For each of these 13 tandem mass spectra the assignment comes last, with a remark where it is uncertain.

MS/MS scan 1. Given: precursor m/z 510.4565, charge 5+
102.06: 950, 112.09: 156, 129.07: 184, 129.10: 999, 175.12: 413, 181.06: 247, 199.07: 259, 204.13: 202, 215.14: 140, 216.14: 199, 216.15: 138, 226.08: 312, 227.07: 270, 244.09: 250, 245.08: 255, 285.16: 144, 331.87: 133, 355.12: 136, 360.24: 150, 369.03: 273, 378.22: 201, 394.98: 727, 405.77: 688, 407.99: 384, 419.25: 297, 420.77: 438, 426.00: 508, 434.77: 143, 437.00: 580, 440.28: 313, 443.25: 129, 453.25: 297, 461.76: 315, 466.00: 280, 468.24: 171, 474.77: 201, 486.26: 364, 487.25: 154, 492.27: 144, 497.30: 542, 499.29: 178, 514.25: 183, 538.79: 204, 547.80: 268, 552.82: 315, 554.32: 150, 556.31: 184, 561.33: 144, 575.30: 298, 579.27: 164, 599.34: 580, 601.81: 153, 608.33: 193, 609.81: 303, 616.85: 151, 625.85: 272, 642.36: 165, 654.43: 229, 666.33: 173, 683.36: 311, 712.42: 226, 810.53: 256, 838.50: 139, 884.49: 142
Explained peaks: -
Best candidate: unassigned

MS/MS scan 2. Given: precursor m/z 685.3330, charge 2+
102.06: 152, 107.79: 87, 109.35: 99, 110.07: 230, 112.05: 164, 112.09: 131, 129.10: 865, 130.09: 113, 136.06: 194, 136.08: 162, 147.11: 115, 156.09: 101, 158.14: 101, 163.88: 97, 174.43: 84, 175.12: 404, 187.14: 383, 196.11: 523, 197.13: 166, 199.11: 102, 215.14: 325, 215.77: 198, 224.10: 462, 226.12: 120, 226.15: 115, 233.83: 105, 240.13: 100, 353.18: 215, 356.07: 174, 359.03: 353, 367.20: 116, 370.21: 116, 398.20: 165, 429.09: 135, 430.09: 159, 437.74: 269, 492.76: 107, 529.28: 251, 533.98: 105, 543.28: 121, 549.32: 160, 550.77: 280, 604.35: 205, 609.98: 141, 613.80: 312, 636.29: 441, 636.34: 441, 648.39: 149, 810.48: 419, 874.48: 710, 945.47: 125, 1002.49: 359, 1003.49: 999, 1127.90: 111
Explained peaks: 175.12 -> y1; 549.32 -> y4; 648.39 -> y5; 874.48 -> y7; 437.74 -> y7(2+); 215.14 -> b2; 810.48 -> y7-64; 529.28 -> y9-98(2+); 197.13 -> b2-18; 398.20 -> b4-98; 187.14 -> a2; 636.34 -> precursor-98(2+); 102.06 -> imm E; 112.09 -> imm R-17
Best candidate: TIS(+79.97)NPEVVM(+15.99)KR
Match confidence: 98%
Protein match: Afadin (AFDN, P55196)
Protein positions: 214-224

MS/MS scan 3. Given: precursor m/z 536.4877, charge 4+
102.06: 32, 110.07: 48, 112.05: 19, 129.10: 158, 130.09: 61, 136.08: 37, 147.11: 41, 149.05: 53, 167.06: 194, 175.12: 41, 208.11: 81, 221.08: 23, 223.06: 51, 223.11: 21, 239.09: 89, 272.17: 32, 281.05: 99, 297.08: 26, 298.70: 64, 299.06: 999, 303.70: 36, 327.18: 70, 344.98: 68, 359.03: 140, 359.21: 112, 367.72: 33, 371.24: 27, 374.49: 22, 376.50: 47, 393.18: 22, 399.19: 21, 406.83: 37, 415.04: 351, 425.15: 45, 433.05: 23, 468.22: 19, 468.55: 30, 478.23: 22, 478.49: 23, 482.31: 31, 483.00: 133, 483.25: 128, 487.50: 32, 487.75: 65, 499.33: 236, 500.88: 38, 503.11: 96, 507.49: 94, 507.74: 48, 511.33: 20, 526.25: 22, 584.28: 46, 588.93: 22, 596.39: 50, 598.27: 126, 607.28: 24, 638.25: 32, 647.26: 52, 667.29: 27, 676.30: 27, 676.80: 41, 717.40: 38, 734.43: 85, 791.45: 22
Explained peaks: -
Best candidate: unassigned

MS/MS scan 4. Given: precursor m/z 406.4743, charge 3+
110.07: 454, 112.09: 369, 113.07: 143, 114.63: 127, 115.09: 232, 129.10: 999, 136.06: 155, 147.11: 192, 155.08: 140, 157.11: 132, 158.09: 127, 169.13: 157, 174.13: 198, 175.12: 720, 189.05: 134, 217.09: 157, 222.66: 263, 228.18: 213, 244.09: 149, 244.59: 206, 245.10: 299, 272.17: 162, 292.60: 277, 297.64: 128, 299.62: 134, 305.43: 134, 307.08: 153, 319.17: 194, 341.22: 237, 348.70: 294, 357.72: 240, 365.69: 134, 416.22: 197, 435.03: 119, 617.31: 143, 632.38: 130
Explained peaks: -
Best candidate: unidentified

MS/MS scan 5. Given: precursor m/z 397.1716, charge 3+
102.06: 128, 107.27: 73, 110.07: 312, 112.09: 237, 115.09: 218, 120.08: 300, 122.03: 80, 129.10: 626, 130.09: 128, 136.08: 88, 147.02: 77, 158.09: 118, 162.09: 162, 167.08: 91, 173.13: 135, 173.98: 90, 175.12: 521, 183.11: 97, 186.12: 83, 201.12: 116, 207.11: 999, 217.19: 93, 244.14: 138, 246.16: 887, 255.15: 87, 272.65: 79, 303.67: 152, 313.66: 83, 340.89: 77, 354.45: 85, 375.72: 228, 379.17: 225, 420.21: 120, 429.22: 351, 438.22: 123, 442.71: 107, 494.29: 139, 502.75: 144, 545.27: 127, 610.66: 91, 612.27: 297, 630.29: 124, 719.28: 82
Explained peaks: -
Best candidate: unassigned

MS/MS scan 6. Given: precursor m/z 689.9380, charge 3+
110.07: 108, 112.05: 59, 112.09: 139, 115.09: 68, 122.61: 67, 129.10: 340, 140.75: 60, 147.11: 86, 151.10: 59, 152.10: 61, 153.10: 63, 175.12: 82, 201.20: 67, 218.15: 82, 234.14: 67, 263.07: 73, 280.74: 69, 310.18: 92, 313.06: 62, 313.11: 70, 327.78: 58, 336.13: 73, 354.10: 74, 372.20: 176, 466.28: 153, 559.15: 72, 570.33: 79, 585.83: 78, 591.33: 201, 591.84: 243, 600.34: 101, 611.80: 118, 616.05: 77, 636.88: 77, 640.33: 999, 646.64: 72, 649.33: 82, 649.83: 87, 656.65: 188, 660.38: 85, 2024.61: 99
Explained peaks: -
Best candidate: no reliable match

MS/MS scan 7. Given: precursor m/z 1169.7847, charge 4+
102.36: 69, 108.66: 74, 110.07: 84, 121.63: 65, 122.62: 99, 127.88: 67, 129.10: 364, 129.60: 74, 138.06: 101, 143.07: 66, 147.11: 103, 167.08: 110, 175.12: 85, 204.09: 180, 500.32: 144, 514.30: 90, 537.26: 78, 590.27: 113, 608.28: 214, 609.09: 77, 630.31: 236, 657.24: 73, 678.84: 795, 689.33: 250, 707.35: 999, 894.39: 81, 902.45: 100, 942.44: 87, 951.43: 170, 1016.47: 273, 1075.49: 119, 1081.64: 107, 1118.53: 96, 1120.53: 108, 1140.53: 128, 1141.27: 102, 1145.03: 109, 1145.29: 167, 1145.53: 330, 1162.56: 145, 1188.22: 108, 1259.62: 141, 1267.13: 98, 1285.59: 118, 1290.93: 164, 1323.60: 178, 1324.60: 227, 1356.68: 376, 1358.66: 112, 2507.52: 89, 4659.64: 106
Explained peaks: -
Best candidate: unidentified

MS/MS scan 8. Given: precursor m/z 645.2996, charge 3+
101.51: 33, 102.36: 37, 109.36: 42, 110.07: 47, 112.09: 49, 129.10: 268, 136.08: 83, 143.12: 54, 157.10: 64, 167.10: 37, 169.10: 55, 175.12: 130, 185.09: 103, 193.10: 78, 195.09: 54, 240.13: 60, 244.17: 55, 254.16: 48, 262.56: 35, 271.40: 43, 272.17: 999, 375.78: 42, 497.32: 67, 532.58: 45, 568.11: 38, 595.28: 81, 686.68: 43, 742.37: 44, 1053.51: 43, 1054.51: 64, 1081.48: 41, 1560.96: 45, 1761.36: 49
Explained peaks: -
Best candidate: unassigned

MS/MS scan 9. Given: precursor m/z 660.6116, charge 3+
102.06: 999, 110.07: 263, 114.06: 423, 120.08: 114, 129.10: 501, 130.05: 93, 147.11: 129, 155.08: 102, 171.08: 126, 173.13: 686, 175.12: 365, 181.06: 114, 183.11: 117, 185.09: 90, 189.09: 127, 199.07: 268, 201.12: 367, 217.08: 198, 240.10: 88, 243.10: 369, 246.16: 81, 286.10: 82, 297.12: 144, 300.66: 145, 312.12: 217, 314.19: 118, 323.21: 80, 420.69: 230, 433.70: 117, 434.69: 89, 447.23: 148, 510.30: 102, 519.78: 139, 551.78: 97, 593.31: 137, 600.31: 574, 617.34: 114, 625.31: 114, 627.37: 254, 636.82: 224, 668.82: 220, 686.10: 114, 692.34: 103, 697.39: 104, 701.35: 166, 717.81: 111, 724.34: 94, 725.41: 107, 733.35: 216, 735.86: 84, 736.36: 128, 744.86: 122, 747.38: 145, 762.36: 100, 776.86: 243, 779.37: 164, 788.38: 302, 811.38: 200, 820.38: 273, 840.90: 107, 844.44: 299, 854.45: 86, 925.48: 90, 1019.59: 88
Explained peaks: 175.12 -> y1; 627.37 -> y5; 314.19 -> y5(2+); 717.81 -> y12(2+); 114.06 -> b1; 243.10 -> b2; 854.45 -> y8-98; 551.78 -> y10-98(2+); 625.31 -> y11-98(2+); 668.82 -> y12-98(2+); 733.35 -> y13-98(2+); 776.86 -> y14-98(2+); 820.38 -> y15-98(2+); 312.12 -> b3-18; 102.06 -> imm E; 120.08 -> imm F
Best candidate: (+42.01)-AESSESFTM(+15.99)ASS(+79.97)PAQRR
Match confidence: 60%
Also possible: (+42.01)-AESSESFTM(+15.99)AS(+79.97)SPAQRR (25%); (+42.01)-AESSESFT(+79.97)M(+15.99)ASSPAQRR (15%)
Positional isomers that this scan does not fully resolve.
Protein match: DNA replication licensing factor MCM2 (MCM2, P49736)
Protein positions: 2-18

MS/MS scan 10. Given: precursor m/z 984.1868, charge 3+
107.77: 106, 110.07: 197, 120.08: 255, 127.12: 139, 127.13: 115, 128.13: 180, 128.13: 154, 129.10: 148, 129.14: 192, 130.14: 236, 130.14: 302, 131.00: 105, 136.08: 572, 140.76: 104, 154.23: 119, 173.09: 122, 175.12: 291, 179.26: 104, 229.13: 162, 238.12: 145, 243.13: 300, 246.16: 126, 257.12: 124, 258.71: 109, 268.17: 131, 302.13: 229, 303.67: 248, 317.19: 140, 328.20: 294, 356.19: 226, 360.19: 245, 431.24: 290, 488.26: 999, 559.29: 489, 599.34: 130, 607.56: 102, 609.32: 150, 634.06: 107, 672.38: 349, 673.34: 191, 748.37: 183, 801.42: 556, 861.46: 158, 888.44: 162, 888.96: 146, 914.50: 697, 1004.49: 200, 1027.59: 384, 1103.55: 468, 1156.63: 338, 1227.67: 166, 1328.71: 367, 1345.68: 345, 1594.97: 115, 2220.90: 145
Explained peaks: -
Best candidate: unidentified

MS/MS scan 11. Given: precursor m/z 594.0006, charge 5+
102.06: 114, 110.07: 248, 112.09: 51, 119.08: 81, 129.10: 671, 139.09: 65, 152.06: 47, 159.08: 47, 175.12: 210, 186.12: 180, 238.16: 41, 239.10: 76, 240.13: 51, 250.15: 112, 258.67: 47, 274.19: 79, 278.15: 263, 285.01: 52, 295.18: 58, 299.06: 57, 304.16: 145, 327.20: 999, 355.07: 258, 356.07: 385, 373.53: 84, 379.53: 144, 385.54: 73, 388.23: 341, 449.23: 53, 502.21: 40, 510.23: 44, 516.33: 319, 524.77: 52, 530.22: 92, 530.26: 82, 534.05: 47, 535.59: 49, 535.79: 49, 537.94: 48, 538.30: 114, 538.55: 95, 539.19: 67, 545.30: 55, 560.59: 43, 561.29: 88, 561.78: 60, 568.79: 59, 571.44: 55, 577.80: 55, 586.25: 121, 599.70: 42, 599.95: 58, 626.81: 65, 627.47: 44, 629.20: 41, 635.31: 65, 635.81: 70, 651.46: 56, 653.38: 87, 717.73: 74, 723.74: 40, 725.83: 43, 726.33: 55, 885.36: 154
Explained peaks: -
Best candidate: unknown

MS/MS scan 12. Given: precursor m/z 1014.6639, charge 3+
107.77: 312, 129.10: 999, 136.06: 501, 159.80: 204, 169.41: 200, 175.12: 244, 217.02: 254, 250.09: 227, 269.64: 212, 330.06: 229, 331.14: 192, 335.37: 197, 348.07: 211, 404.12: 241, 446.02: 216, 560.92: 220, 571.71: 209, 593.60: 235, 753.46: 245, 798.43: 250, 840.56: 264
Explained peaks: -
Best candidate: unknown

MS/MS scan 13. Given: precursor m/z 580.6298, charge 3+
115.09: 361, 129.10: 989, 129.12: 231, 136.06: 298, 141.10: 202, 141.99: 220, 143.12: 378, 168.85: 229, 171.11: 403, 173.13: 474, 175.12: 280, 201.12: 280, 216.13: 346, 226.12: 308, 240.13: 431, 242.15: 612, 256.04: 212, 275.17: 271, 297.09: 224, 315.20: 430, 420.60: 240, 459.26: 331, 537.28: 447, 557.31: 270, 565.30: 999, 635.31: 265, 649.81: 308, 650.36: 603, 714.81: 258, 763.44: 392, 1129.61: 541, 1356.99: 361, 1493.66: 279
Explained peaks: -
Best candidate: unknown

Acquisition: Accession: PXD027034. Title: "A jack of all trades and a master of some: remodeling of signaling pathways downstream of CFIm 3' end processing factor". The sample analysed here came from Homo sapiens. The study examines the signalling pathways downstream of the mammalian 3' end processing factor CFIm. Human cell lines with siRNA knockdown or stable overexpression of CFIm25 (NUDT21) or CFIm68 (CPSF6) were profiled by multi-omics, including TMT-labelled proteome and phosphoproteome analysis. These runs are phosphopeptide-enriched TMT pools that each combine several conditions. The data come from Q Exactive HF.